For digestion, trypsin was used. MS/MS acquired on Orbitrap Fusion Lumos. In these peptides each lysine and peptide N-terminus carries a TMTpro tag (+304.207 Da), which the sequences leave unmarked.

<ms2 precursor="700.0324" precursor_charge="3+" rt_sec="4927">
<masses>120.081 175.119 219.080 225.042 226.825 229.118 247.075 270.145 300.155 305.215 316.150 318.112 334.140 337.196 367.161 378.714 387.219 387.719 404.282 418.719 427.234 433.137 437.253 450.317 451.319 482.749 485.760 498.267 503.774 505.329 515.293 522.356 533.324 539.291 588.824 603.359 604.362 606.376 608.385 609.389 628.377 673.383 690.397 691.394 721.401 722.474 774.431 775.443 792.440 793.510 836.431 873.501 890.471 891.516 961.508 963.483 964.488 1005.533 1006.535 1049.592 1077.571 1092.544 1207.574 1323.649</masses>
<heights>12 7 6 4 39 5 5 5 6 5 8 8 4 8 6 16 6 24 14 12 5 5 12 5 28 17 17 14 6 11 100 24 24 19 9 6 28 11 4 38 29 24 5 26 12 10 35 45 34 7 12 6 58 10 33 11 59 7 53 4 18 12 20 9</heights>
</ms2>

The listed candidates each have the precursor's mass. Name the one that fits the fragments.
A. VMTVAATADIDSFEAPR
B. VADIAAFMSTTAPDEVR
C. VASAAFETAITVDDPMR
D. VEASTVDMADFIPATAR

Candidate D.

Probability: 0.99
Peak annotations: 515.293 y5 | 890.471 y8 | 1006.535 b7 | 775.443 y7 | 774.431 b5-H2O | 792.440 b5 | 961.508 y9 | 628.377 y6 | 604.362 b3 | 691.394 b4 | 673.383 b4-H2O | 533.324 b2 | 1207.574 y11 | 498.267 y5-NH3 | 404.282 b1 | 120.081 imm(F) | 1092.544 y10 | 505.329 a2 | 891.516 b6 | 1323.649 b10 | 316.150 int(TVD) | 318.112 int(DMA) | 175.119 y1 | 873.501 b6-H2O | 219.080 int(DM-CO) | 247.075 int(DM) | 433.137 int(DMAD) | 270.145 int(PAT) | 305.215 tag ion | 334.140 int(ADF)